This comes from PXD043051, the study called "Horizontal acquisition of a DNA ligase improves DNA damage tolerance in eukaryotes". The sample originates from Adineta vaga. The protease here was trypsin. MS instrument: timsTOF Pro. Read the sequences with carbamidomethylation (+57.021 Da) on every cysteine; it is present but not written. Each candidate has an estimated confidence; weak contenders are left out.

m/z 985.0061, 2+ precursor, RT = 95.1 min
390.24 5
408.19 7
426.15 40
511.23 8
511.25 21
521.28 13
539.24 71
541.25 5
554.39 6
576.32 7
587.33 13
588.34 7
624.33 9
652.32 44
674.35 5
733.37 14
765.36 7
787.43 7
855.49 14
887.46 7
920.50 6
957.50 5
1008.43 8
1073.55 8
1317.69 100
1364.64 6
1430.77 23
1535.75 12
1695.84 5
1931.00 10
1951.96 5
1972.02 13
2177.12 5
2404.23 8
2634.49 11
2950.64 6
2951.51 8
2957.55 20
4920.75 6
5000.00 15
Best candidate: MMYIIPFSMGPIGSPLSK
Confidence: fairly high
Competing matches: -
Modified residues: none
Molecular formula: C91H145N19O23S3
Error: +2.7 ppm
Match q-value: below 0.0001
Measured neutral mass: 1967.998 Da
Order not shown by the fragments: M1-Y3, P6-M9, G10-I12, G13-K18
What each peak is: 1317.69 = y(13); 539.24 = b(4); 652.32 = b(5); 426.15 = b(3); 1430.77 = y(14); 855.49 = y(9); 521.28 = int(MYII); 624.33 = a(5); 408.19 = int(MYI); 588.34 = y(6); 390.24 = int(YII)